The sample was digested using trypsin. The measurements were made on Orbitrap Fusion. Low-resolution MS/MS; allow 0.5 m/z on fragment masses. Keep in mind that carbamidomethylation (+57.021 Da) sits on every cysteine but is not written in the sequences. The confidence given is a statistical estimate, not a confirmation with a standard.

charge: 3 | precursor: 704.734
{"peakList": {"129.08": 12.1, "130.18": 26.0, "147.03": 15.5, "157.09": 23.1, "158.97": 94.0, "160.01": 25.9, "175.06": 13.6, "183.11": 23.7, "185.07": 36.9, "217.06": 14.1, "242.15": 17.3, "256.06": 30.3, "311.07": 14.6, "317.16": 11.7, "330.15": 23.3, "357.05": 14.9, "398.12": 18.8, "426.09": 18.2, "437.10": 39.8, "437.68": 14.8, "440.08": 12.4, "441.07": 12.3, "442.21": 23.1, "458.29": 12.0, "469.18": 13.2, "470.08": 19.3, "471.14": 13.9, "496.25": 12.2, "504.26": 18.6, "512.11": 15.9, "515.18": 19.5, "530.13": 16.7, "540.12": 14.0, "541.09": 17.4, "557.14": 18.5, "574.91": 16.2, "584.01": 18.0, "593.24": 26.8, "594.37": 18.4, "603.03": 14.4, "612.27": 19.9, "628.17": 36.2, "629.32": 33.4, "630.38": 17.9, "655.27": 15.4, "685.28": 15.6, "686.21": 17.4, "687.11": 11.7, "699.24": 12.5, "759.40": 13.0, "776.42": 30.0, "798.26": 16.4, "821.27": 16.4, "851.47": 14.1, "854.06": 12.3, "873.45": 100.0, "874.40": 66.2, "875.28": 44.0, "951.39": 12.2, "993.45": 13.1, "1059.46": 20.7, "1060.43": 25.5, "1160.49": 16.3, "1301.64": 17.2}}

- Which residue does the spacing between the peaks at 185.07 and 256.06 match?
  gap=70.99; residue=alanine (A); residue mass=71.04

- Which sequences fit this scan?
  {"AIALGADLSGLAWPFLQAAVK": "99%"}

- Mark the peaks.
  129.08 = y(1)-H2O, 147.03 = y(1), 157.09 = a(2), 158.97 = immonium W, 185.07 = b(2), 256.06 = b(3), 317.16 = y(3), 426.09 = b(5) or b(10)-H2O(2+), 437.10 = y(8)(2+), 612.27 = b(7), 629.32 = y(6), 630.38 = y(6) isotope, 759.40 = y(7)-NH3, 776.42 = y(7), 854.06 = b(17)-H2O(2+), 873.45 = y(8), 874.40 = y(8) isotope, 1059.46 = y(9)

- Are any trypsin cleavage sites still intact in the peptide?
  No.

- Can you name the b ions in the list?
  b2, b3 and b7.